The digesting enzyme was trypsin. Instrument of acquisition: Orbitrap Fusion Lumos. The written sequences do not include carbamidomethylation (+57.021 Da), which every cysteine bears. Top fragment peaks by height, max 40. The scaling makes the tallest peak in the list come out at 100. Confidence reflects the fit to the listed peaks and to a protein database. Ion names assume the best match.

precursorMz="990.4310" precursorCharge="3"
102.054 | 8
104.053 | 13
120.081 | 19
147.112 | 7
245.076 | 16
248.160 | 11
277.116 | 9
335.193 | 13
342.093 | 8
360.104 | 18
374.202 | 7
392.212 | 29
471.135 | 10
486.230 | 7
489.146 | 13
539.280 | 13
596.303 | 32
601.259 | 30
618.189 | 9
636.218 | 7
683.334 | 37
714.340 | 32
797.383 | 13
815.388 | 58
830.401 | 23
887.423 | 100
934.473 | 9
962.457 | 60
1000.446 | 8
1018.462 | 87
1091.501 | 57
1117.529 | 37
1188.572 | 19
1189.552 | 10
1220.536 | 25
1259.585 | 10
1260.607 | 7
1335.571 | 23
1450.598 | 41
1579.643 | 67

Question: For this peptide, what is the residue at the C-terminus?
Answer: Residue: lysine (K).

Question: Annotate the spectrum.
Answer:
m/z 102.054: immonium E
m/z 104.053: immonium M
m/z 120.081: immonium F
m/z 147.112: y(1)
m/z 245.076: int ED
m/z 248.160: y(2)
m/z 277.116: int FE
m/z 335.193: y(3)
m/z 342.093: int EDD-H2O
m/z 360.104: int EDD
m/z 374.202: y(4)-H2O
m/z 392.212: y(4)
m/z 486.230: b(4)
m/z 489.146: int EEDD
m/z 539.280: y(5)
m/z 596.303: y(6)
m/z 601.259: b(5)
m/z 683.334: y(7)
m/z 714.340: b(6)
m/z 797.383: b(7)-H2O
m/z 815.388: b(7)
m/z 830.401: y(8)
m/z 887.423: y(9)
m/z 962.457: b(8)
m/z 1000.446: y(10)-H2O
m/z 1018.462: y(10)
m/z 1091.501: b(9)
m/z 1117.529: y(11)
m/z 1188.572: y(12)
m/z 1220.536: b(10)
m/z 1335.571: b(11)
m/z 1450.598: b(12)
m/z 1579.643: b(13)

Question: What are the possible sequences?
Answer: RAEEDLTFEEDDEMAAVMGFSGFGSTK (confident, 99%)

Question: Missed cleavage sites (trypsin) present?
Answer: 1 skipped, after R1.

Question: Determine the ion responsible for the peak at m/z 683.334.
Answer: The m/z 683.334 peak is y(7), meaning the last 7 residues (SGFGSTK), charge 1+.